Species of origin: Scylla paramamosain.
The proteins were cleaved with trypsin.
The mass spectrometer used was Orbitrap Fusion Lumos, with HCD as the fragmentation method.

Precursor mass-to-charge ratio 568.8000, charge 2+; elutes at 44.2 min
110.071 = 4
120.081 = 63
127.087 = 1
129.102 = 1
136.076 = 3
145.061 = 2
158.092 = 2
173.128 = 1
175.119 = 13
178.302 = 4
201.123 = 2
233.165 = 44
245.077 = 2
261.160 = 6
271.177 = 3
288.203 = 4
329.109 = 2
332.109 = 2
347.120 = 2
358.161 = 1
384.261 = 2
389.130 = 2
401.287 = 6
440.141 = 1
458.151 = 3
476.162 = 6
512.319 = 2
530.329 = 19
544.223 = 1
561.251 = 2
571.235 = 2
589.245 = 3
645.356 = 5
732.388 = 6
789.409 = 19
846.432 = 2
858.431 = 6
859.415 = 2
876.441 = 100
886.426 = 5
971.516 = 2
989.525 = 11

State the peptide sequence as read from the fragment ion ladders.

Precursor m/z 568.8000 at 2+ works out to 1135.585 Da neutral mass.

y ladder as read from the C-terminus, with water plus a proton (19.018) as the base:
y1 175.119: +156.101 = R
y2 288.203: +113.084 = L/I
y3 401.287: +113.084 = L/I
y4 530.329: +129.042 = E
y5 645.356: +115.027 = D
y6 732.388: +87.032 = S
y7 789.409: +57.021 = G
y8 876.441: +87.032 = S
y9 989.525: +113.084 = L/I
Gap between the last y ion and the whole peptide (MH+): 147.07 = F

The peptide assignment is FLSGSDEILR, for which the calculated mass is 1135.587 Da. The masses do not tell L from I, so that choice is not read from the ladders.

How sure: 99%
Explained peaks:
175.119: y1
288.203: y2
401.287: y3
530.329: y4
645.356: y5
732.388: y6
789.409: y7
876.441: y8
989.525: y9
261.160: b2
158.092: y1-17
271.177: y2-17
384.261: y3-17
512.319: y4-18
858.431: y8-18
859.415: y8-17
971.516: y9-18
233.165: a2
145.061: internal SG
173.128: internal LS-28
201.123: internal LS
245.077: internal DE
332.109: internal SDE
347.120: internal SGSD
358.161: internal DEI
389.130: internal GSDE
120.081: imm(F)